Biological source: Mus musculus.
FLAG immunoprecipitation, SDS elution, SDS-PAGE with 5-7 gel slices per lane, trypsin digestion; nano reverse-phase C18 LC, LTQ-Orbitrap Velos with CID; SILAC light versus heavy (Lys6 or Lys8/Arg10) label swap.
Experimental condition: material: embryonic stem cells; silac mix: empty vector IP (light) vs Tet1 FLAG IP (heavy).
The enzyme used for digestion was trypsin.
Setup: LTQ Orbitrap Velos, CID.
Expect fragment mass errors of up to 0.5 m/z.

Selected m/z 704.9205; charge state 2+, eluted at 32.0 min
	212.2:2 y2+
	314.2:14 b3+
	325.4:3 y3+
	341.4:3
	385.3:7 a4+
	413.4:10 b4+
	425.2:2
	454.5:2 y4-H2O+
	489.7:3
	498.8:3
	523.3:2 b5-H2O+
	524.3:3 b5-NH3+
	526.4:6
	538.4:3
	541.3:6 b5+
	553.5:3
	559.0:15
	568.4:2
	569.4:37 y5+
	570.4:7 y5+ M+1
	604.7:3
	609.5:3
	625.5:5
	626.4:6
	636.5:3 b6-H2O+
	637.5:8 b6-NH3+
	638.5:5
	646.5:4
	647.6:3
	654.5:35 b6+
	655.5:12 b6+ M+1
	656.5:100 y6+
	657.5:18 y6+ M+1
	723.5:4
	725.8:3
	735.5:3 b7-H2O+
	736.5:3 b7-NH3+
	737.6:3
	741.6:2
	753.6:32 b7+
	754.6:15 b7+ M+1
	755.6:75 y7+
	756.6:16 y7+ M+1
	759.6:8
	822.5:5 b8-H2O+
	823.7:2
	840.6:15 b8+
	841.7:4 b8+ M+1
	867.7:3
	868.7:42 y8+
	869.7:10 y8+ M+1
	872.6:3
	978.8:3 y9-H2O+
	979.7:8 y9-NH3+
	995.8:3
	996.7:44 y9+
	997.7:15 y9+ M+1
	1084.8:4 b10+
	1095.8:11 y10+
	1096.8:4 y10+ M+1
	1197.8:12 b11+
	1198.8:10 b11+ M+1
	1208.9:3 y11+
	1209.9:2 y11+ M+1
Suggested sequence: AELVQLVSPFLGK(+8)
Match confidence: 0.99
Molecular formula: C60[13C]6H109N13[15N]2O18
Precursor error: +3.4 ppm
Bond coverage: 9 of 12
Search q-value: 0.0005
From protein: Paired amphipathic helix protein Sin3a (Sin3a, Q60520)
Position in protein: 499-511
Protein's organism: Mus musculus